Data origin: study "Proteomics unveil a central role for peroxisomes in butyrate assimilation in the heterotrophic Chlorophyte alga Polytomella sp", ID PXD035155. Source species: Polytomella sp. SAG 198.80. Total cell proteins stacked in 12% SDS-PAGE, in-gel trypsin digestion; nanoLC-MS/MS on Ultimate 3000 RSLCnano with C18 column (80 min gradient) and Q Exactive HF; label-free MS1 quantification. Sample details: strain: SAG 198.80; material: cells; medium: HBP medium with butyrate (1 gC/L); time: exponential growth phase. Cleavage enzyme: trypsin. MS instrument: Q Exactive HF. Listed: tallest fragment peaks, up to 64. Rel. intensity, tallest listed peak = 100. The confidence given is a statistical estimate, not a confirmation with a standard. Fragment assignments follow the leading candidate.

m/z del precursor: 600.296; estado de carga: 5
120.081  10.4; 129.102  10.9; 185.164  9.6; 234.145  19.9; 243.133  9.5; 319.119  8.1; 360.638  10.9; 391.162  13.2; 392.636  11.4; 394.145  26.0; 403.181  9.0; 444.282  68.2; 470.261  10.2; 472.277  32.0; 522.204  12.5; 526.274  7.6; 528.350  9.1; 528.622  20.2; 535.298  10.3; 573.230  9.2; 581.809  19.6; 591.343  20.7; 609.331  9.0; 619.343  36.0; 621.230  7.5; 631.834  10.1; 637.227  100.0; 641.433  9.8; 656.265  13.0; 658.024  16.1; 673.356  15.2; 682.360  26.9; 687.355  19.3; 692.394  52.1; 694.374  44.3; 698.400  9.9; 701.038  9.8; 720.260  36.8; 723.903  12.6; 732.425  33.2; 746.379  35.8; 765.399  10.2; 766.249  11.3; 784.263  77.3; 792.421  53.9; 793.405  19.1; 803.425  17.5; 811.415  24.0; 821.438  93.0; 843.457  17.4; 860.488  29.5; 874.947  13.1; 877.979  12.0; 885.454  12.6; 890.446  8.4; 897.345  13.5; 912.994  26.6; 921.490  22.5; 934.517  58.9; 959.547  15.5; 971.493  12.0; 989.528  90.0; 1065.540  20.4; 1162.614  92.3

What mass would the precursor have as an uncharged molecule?
2996.444 Da, found by subtracting 1.00728 from the m/z and multiplying the difference by 5.

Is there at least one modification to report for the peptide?
Yes. Reportable: oxidation on M3 and oxidation on M6.

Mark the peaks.
y2 = 234.145; y4 = 444.282; y5 = 591.343; y6 = 692.394; y7 = 821.438; y8 = 934.517; y10 = 1162.614; y10++ = 581.809; y13++ = 723.903; y14++ = 792.421; y14+++ = 528.622; y17++ = 912.994; y18+++ = 658.024; y19+++ = 701.038; b3 = 391.162; b4 = 522.204; b5 = 637.227; b5++ = 319.119; b6 = 784.263; b6++ = 392.636; b7 = 897.345; y1-H2O = 129.102; y7-H2O = 803.425; b5-CH4SO = 573.230; b6-CH4SO = 720.260; b6-H2O = 766.249; int(LE) = 243.133; immonium F = 120.081

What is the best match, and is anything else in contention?
KDM(ox)MDM(ox)LEFAGLHGVKPMIETFPLSK, probability 90%; KDMM(ox)DM(ox)LEFAGLHGVKPMIETFPLSK, probability 5%

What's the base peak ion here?
That's b5 at m/z 637.227, in other words the first 5 residues (KDMMD), charge 1+.